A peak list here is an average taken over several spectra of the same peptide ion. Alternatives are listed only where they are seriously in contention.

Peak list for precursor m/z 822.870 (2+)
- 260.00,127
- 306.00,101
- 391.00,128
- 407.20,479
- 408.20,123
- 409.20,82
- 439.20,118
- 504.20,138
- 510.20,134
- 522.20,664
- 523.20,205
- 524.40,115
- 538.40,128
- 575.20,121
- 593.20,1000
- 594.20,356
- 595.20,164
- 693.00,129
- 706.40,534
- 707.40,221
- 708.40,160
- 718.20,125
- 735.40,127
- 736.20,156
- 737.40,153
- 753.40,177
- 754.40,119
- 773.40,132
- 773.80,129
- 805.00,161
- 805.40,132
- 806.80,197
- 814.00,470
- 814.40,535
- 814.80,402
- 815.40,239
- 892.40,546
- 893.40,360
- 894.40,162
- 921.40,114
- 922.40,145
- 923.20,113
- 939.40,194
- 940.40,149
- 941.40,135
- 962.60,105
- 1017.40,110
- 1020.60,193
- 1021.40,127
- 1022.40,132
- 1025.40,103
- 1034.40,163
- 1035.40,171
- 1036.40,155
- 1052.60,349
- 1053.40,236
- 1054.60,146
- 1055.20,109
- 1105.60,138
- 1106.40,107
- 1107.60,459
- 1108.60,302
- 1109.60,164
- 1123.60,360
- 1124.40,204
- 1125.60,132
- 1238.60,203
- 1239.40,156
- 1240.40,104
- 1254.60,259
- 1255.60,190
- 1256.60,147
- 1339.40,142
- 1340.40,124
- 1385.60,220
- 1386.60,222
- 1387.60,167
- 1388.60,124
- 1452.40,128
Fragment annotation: y3 +TMR at 407.20, y4 +D at 522.20, y5 +A at 593.20, y6 +I at 706.40, y7 +W at 892.40, y8 +Q at 1020.60, y9 +S at 1107.60, y10 +F at 1254.60, y11 +M at 1385.60, y12^2 +C[+57.0215] at 773.40, b2 +VC[+57.0215] at 260.00, b6 at 753.40, b7 +W at 939.40, b8 +I at 1052.60, b9 +A at 1123.60, b10 +D at 1238.60, y4-H2O at 504.20, b6-H2O at 735.40, b6-NH3 at 736.20, b7-H2O at 921.40, b7-NH3 at 922.40, b8-H2O at 1034.40, b8-NH3 at 1035.40, b9-H2O at 1105.60, a4 at 510.20, prec-H2O^2 at 814.00, y3 13C at 408.20, y4 13C at 523.20, y5 13C at 594.20, y6 13C at 707.40, y7 13C at 893.40, b7 13C at 940.40, y8 13C at 1021.40, b8 13C at 1053.40, b9-H2O 13C at 1106.40, y9 13C at 1108.60, b9 13C at 1124.40, b10 13C at 1239.40, y10 13C at 1255.60, y11 13C at 1386.60
Rank 1: VC[+57.0215]MFSQWIADTMR - secure
Modified residues: carbamidomethylation on C2 | Calculated monoisotopic mass: 1643.7258 Da | Share of listed intensity explained: 64% | Bonds covered: 10 of 12 | Order taken from the database: T11-R13

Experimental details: The biological material was derived from Danio rerio. Peptide fragmentation: CID. Low-resolution MS/MS; allow 0.5 m/z on fragment masses.